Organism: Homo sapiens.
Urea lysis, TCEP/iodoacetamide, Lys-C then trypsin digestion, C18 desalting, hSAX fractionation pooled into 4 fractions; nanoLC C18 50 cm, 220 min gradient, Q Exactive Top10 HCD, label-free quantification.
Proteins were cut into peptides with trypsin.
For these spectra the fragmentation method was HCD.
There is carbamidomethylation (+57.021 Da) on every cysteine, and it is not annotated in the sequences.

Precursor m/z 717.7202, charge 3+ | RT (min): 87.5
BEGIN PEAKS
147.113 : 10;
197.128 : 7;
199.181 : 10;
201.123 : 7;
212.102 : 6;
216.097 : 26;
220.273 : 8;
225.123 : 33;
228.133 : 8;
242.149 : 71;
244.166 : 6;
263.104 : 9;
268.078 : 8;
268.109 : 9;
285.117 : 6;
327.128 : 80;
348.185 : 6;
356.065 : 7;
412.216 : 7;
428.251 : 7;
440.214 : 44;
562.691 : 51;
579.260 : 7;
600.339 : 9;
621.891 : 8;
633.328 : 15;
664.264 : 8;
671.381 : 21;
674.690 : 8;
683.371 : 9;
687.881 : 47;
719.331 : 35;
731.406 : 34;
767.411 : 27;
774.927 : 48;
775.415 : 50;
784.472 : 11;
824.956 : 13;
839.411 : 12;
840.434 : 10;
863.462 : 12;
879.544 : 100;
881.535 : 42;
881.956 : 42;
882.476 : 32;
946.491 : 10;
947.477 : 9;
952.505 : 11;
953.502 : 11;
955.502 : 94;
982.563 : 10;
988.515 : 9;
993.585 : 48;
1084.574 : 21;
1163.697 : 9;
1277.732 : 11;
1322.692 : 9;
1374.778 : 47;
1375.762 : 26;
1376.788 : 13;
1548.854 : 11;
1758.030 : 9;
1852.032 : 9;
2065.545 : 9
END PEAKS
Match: LQFDVSSPNGILLFRETSK [confident, 99%]
Chemical formula: C97H155N25O30
Backbone bonds with an ion: 10 of 18
Protein match: Exportin-7 (XPO7, Q9UIA9)
Protein positions: 786-804
Species: Homo sapiens
Marked peaks:
BEGIN PEAKS
147.113 : 10 (y1);
197.128 : 7 (unknown);
199.181 : 10 (unknown);
201.123 : 7 (unknown);
212.102 : 6 (unknown);
216.097 : 26 (unknown);
220.273 : 8 (unknown);
225.123 : 33 (b2-NH3);
228.133 : 8 (unknown);
242.149 : 71 (b2);
244.166 : 6 (unknown);
263.104 : 9 (unknown);
268.078 : 8 (unknown);
268.109 : 9 (unknown);
285.117 : 6 (unknown);
327.128 : 80 (unknown);
348.185 : 6 (unknown);
356.065 : 7 (unknown);
412.216 : 7 (unknown);
428.251 : 7 (unknown);
440.214 : 44 (unknown);
562.691 : 51 (unknown);
579.260 : 7 (unknown);
600.339 : 9 (unknown);
621.891 : 8 (unknown);
633.328 : 15 (unknown);
664.264 : 8 (unknown);
671.381 : 21 (unknown);
674.690 : 8 (unknown);
683.371 : 9 (unknown);
687.881 : 47 (y12 2+);
719.331 : 35 (unknown);
731.406 : 34 (y13 2+);
767.411 : 27 (y6);
774.927 : 48 (y14 2+);
775.415 : 50 (unknown);
784.472 : 11 (unknown);
824.956 : 13 (unknown);
839.411 : 12 (unknown);
840.434 : 10 (unknown);
863.462 : 12 (y7-NH3);
879.544 : 100 (unknown);
881.535 : 42 (unknown);
881.956 : 42 (y16 2+);
882.476 : 32 (unknown);
946.491 : 10 (y17-H2O 2+);
947.477 : 9 (unknown);
952.505 : 11 (unknown);
953.502 : 11 (unknown);
955.502 : 94 (y17 2+);
982.563 : 10 (unknown);
988.515 : 9 (unknown);
993.585 : 48 (y8);
1084.574 : 21 (unknown);
1163.697 : 9 (y10);
1277.732 : 11 (y11);
1322.692 : 9 (unknown);
1374.778 : 47 (y12);
1375.762 : 26 (unknown);
1376.788 : 13 (unknown);
1548.854 : 11 (y14);
1758.030 : 9 (unknown);
1852.032 : 9 (unknown);
2065.545 : 9 (unknown)
END PEAKS